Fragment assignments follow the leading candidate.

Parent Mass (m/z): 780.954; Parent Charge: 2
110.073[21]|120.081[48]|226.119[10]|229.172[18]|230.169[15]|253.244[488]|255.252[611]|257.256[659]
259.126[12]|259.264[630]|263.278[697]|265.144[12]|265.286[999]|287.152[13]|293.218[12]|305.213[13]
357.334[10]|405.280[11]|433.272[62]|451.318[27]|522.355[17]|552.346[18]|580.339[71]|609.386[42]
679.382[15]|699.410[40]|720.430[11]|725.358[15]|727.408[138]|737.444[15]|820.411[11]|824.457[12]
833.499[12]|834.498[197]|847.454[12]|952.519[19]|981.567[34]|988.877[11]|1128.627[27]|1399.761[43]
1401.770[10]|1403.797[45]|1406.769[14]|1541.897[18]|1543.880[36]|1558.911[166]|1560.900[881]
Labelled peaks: 120.081 is imm F, 305.213 is whole tag, 405.280 is a1, 433.272 is b1, 451.318 is y1, 522.355 is y2, 552.346 is a2, 580.339 is b2, 609.386 is y3, 699.410 is a3, 727.408 is b3, 737.444 is y4, 824.457 is b4, 834.498 is y5, 952.519 is b5, 981.567 is y6, 1128.627 is y7, 1560.900 is precursor
Sequence: [+304.2071]-QFFPQSAK[+304.2071] - fairly confident
Formula: C61[13C]14H115N13[15N]4O18
Calculated monoisotopic mass: 1559.8957 Da
Intensity explained: 27%
Order not fixed by the main ion series: none

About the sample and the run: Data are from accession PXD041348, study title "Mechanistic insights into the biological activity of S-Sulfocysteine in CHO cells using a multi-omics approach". The sample was prepared from Cricetulus griseus. Experimental condition: run type: fraction series; strain: CHO-K1 GS; material: cells; extract: tryptic peptides, high pH reversed-phase fraction; fraction: fraction 4. The proteins underwent trypsin digestion. The spectra were recorded on timsTOF Pro.